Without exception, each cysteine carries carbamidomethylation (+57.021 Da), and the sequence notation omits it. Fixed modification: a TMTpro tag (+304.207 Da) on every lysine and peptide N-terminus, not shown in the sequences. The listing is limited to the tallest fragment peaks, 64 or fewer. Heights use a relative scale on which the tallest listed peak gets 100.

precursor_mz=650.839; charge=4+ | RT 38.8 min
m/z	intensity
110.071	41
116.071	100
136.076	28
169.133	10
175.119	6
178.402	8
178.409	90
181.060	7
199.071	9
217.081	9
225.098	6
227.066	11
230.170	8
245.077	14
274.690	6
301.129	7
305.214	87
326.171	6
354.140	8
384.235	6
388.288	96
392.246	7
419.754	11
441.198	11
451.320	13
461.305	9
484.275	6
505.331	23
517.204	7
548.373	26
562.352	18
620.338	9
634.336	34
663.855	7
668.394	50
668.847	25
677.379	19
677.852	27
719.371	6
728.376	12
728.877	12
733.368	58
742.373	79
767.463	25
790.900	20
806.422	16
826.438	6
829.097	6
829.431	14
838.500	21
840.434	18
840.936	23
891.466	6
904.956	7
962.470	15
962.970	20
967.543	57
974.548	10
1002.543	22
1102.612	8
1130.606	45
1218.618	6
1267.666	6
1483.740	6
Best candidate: SLYVAEYHSEPVEDEKP
Posterior probability: 0.99
PTMs: only the fixed ones
Calculated monoisotopic mass: 2599.3303 Da
Matched intensity: 75%
Bond coverage: 16 of 16
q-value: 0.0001
Protein match: Probable ATP-dependent RNA helicase DDX6 (DDX6, P26196)
Protein's organism: Homo sapiens
Neutral mass: 2599.327 Da
Residues the ladder does not order: none
Matched peaks:
m/z 110.071: imm(H)
m/z 116.071: y(1)
m/z 136.076: imm(Y)
m/z 199.071: int SE-18
m/z 217.081: int SE
m/z 225.098: int HS
m/z 227.066: int ED-18
m/z 245.077: int ED
m/z 274.690: y(2)^2+
m/z 301.129: int YH
m/z 305.214: intact tag
m/z 326.171: int EPV
m/z 354.140: int HSE
m/z 392.246: b(1)
m/z 441.198: int PVED
m/z 505.331: b(2)
m/z 517.204: int EYHS
m/z 548.373: y(2)
m/z 562.352: int EK
m/z 634.336: b(8)^2+
m/z 668.394: b(3)
m/z 668.847: b(9)-18^2+
m/z 677.379: int DEK
m/z 677.852: b(9)^2+
m/z 733.368: b(10)-18^2+
m/z 742.373: b(10)^2+
m/z 767.463: b(4)
m/z 790.900: b(11)^2+
m/z 806.422: int EDEK
m/z 829.097: b(16)^3+
m/z 829.431: b(16)^3+ M+1
m/z 838.500: b(5)
m/z 840.434: b(12)^2+
m/z 840.936: b(12)^2+ M+1
m/z 904.956: b(13)^2+
m/z 962.470: b(14)^2+
m/z 962.970: b(14)^2+ M+1
m/z 967.543: b(6)
m/z 1002.543: y(6)-18
m/z 1102.612: a(7)
m/z 1130.606: b(7)
m/z 1267.666: b(8)
m/z 1483.740: b(10)

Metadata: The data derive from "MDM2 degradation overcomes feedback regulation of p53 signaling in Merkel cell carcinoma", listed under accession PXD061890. The biological source of the sample is Homo sapiens. Digest: trypsin. Instrument used: Orbitrap Fusion Lumos. Fragmentation used: HCD.